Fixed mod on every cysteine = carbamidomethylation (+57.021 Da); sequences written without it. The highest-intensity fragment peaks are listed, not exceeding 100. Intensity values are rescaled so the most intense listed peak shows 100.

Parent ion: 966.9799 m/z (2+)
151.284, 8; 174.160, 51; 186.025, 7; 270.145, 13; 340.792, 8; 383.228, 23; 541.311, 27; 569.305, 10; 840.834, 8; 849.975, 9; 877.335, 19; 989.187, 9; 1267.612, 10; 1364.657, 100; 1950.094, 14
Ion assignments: {"y10": 1267.612, "y11 +P": 1364.657, "b4": 383.228, "b5 +W": 569.305, "a5": 541.311, "internal PTA": 270.145}
ID: LPTAWPNYCNLDVIEK
Reliability: toss-up, 60%

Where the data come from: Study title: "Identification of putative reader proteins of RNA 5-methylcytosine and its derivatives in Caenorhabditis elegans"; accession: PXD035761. The biological source of the sample is Caenorhabditis elegans. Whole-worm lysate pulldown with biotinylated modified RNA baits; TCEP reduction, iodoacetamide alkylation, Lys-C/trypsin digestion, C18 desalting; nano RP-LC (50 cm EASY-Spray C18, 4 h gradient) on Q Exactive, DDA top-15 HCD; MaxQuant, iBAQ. Sample conditions: material: whole worm lysate, RNA bait pulldown; time: gravid adult; medium: NGM plates with E. coli HB101. Cleavage enzyme: trypsin. Data were collected on Q Exactive. The software merged each recognised isotope cluster into one peak at charge 1.